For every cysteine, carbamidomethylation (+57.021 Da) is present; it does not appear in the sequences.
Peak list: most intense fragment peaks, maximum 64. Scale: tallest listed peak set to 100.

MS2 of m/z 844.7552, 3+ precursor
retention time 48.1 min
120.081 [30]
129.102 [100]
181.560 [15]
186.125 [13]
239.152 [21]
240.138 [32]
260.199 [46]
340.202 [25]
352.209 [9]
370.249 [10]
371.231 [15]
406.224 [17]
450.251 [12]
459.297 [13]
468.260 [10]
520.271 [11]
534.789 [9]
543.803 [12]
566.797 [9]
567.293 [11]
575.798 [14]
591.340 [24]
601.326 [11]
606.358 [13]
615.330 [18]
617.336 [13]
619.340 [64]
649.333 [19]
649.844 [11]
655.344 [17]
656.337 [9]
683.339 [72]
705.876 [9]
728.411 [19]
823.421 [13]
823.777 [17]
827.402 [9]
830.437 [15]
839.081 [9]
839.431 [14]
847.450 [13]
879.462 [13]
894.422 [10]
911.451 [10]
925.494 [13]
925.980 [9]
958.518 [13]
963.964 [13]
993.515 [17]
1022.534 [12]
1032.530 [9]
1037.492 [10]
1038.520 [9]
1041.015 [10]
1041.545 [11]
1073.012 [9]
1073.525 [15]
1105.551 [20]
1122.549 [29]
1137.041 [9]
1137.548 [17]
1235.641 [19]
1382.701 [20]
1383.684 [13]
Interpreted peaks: 683.339 [b7], 619.340 [b7-CH4SO], 260.199 [y2], 120.081 [F immonium], 1122.549 [y10], 340.202 [internal PGGK], 1382.701 [y12], 1235.641 [y11], 649.333 [b13(2+)], 615.330 [internal PGGKQF], 406.224 [b4-CH4SO], 655.344 [a7], 1137.548 [b22(2+) isotope], 993.515 [y9], 371.231 [y3-NH3], 830.437 [b10-CH4SO], 839.431 [y15-H2O(2+)], 575.798 [b12(2+)], 925.494 [y17(2+)], 963.964 [b19(2+)], 606.358 [y5], 459.297 [y4], 879.462 [y8], 186.125 [b2], 1022.534 [b11], 567.293 [b12-NH3(2+)], 370.249 [y3-H2O], 468.260 [internal PGGKQ], 1037.492 [b20(2+)], 894.422 [b10], 705.876 [b14(2+)], 839.081 [precursor-NH3(3+)], 827.402 [b16(2+)], 1137.041 [b22(2+)], 1073.012 [b21(2+)], 566.797 [b12-H2O(2+)]
Top candidate: KGM(ox)HGGVPGGKQFIENGSEFAQKL
Confidence in the match: 98%
Chemical formula: C111H174N32O34S
Mass error: -6.0 ppm
Matched intensity: 59%
Cleavages seen: 13 of 23
Observed mass: 2531.244 Da

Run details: The sample analysed here came from Homo sapiens. Recorded for this sample: material: tear fluid; extract: endogenous peptides (10 kDa filtrate). Enzyme: none (no digestion step). Instrument and fragmentation method: Orbitrap Eclipse, HCD.